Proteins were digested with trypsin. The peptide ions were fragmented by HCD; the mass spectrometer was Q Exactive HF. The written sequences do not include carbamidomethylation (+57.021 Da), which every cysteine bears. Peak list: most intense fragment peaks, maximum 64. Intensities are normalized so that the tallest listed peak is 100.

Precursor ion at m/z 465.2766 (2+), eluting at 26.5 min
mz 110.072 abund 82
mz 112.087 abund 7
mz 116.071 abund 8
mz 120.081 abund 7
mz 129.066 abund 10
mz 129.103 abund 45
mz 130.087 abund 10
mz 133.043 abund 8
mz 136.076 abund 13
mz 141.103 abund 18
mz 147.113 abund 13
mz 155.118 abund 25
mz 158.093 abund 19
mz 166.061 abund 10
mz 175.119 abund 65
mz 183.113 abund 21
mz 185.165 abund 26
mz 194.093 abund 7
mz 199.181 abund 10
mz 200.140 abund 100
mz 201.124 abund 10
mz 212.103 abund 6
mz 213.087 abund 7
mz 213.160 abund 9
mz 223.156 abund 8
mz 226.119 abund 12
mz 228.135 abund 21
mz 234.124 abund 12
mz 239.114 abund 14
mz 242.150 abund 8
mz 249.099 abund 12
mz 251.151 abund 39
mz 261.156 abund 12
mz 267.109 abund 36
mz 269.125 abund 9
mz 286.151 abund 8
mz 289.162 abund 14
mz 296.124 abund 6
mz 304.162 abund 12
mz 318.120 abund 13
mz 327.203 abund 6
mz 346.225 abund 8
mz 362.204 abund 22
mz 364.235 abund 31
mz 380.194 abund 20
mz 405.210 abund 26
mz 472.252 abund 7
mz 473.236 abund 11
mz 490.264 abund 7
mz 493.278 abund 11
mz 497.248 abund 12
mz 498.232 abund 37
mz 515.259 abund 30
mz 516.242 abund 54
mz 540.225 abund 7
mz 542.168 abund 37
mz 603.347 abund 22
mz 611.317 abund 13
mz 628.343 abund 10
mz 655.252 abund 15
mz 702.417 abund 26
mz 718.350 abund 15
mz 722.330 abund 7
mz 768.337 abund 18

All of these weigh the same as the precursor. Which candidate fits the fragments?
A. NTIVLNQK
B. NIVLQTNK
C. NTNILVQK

Pick B, NIVLQTNK.

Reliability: very strong
Fragment annotation: y1-18 at 129.10, y1-17 at 130.09, y1 at 147.11, a2 at 200.14, b2 at 228.14, y2 at 261.16, b3 at 327.20, y3 at 362.20, y4-18 at 472.25, y4-17 at 473.24, y4 at 490.26, y5 at 603.35, y6 at 702.42